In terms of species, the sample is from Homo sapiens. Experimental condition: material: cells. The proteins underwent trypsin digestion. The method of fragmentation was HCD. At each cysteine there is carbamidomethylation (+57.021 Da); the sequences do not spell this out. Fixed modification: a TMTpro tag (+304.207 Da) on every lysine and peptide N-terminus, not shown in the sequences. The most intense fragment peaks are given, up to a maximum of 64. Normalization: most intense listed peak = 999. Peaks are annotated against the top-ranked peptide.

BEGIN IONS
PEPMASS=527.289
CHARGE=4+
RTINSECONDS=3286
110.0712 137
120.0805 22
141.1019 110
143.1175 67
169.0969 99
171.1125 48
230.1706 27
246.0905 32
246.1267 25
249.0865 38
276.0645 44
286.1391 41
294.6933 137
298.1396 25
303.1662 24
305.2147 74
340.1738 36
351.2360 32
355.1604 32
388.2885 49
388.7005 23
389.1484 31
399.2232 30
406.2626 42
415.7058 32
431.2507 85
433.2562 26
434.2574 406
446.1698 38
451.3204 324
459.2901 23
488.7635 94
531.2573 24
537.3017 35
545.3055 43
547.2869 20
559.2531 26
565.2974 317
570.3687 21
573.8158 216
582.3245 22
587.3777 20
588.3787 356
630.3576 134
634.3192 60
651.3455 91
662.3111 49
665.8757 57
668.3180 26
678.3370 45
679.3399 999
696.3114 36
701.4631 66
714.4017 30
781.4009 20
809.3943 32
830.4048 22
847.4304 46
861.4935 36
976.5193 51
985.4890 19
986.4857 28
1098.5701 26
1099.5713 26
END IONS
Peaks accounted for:
451.32: y1
588.38: y2
294.69: y2^2
701.46: y3
351.24: y3^2
861.49: y4
431.25: y4^2
976.52: y5
488.76: y5^2
545.31: y6^2
573.82: y7^2
630.36: y8^2
665.88: y9^2
714.40: y10^2
434.26: b1
565.30: b2
679.34: b3
847.43: b5
570.37: y2-H2O
547.29: b2-H2O
662.31: b3-NH3
830.40: b5-NH3
406.26: a1
537.30: a2
651.35: a3
141.10: internal PA-CO
143.12: internal LG-CO
169.10: internal PA
171.11: internal LG
246.09: internal MN
276.06: internal DC
286.14: internal GID
389.15: internal IDC
399.22: internal LGID
446.17: internal GIDC
110.07: imm H
305.21: tag ion
Interpretation: EMNPALGIDCLHK, high, 99%
Elemental formula: C79[13C]14H154N20[15N]4O26S2; Share of listed intensity explained: 85%; Backbone bonds with an ion: 12 of 12; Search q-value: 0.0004